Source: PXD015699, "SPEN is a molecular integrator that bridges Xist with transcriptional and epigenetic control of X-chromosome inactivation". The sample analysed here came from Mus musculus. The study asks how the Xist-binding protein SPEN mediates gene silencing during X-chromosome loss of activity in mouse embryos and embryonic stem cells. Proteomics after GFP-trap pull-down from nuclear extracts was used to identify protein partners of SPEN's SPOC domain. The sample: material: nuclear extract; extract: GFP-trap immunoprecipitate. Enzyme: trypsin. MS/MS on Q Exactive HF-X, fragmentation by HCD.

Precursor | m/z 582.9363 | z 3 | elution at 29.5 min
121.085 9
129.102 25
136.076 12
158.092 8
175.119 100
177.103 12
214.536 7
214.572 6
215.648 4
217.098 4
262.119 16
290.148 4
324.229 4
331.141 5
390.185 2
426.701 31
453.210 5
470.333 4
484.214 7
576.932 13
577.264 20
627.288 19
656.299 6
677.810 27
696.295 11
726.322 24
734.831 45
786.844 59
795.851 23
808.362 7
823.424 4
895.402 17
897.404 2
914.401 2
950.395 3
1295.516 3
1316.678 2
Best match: GGFNTFRDRENYDR
Est. probability: 0.99
Elemental formula: C74H107N25O25
Calculated mass: 1745.7870 Da
Precursor mass error: +0.0 ppm
Source protein: Probable ATP-dependent RNA helicase DDX5 (Ddx5, Q61656)
Location: 503-516
Order taken from the database: G1-F3, N4-R7, E10-N11
Annotation:
| m/z | ion |
|---|---|
| 175.119 | y1 |
| 290.148 | y2 |
| 453.210 | y3 |
| 696.295 | y5 |
| 426.701 | y6 2+ |
| 484.214 | y7 2+ |
| 262.119 | b3 |
| 895.402 | b8 |
| 786.844 | b13 2+ |
| 158.092 | y1-NH3 |
| 950.395 | y7-NH3 |
| 627.288 | y9-NH3 2+ |
| 677.810 | y10-NH3 2+ |
| 734.831 | y11-NH3 2+ |
| 808.362 | y12-NH3 2+ |
| 576.932 | parent-H2O 3+ |
| 577.264 | parent-NH3 3+ |
| 136.076 | immonium Y |